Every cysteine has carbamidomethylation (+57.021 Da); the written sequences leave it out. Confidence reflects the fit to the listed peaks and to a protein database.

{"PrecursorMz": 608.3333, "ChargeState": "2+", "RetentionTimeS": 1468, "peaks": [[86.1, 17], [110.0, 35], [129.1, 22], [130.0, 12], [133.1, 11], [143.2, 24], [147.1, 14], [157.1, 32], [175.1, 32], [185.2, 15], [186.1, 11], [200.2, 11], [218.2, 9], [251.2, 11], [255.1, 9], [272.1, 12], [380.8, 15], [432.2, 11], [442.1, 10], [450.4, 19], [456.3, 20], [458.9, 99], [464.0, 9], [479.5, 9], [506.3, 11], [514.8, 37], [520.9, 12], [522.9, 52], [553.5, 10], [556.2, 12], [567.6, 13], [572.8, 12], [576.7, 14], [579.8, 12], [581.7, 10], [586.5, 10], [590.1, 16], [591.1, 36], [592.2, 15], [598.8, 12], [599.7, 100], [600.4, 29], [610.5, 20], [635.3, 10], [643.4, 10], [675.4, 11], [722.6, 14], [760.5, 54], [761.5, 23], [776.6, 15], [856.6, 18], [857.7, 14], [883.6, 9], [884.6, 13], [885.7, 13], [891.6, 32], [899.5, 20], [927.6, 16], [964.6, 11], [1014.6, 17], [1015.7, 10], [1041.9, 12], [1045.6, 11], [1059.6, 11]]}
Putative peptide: ALDRPGFVANR (confidence 99%)
Calculated monoisotopic mass: 1214.6520 Da | Mass error: +0.0 ppm | Explained intensity: 43% | Cleavages seen: 9 of 10 | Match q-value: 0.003 | Source protein: 3-hydroxyacyl-CoA dehydrogenase, NAD binding domain-containing protein (TGME49_232090, A0A125YLX3) | Measured neutral mass: 1214.652 Da
Peak labels:
Imm-L/I 86.1
a2 or y1-H2O 157.1
y1 175.1
b2 185.2
a3 or y2-NH3 272.1
y7^2+ 380.8
b4 456.3
y8^2+ 458.9
b5 553.5
y10^2+ 572.8
precursor-H2O^2+ 599.7
b6 610.5
y7 760.5
y7 iso1 761.5
b8 856.6
y8-NH3 or a9 899.5
b9 927.6
y9-NH3 1014.6
y9-NH3 iso1 1015.7

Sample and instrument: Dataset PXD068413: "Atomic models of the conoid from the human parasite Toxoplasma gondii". Derived from Toxoplasma gondii. Peptides were produced with trypsin as the protease. Spectra were acquired on Orbitrap Eclipse. MS2 resolution: low (0.5 m/z tolerance).